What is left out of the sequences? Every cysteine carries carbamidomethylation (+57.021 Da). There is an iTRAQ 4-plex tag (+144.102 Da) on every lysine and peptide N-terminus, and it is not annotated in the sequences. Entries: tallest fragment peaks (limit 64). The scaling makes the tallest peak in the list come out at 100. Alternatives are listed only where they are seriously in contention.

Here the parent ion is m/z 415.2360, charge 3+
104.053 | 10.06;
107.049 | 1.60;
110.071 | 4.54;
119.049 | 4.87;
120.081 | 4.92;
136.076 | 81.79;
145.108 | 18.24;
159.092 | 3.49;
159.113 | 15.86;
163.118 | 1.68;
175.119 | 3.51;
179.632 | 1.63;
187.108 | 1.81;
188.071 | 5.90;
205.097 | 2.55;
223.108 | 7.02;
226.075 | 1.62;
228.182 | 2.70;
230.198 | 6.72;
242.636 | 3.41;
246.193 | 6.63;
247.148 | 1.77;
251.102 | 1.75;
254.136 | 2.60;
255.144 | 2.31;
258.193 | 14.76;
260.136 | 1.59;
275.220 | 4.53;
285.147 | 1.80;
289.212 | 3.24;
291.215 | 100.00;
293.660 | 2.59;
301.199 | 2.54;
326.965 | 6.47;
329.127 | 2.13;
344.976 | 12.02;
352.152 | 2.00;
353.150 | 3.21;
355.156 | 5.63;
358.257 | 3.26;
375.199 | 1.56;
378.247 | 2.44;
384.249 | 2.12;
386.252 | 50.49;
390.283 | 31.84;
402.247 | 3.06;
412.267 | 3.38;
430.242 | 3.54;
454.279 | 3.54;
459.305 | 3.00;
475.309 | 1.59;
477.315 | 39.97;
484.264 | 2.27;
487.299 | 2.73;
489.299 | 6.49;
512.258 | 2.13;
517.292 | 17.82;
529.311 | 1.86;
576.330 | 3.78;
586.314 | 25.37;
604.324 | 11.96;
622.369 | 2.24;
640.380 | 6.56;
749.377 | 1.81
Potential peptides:
- IQMSYSVK	0.99
PTMs: only the fixed ones
Formula: C50[13C]6H94N12[15N]2O15S
Precursor error: -1.9 ppm
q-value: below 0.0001
Protein match: Transmembrane 9 superfamily member 3 (Tm9sf3, Q9ET30)
Species: Mus musculus
Order taken from the database: none
Peak assignments:
104.05: Imm-M
136.08: Imm-Y
145.11: whole tag
159.11: SV-CO internal
187.11: SV internal
223.11: SY-CO internal
230.20: a1
251.10: SY internal
258.19: b1
291.22: y1
358.26: a2
386.25: b2
390.28: y2
459.31: y3-H2O
477.32: y3
489.30: a3
517.29: b3
576.33: a4
586.31: b4-H2O
604.32: b4
622.37: y4-H2O
640.38: y4
749.38: b5-H2O

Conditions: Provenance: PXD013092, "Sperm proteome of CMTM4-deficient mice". Species of origin: Mus musculus. Sample conditions: material: sperm; itraq mix: Cmtm4 knockout and wild type. Enzyme: trypsin. Which instrument? Q Exactive.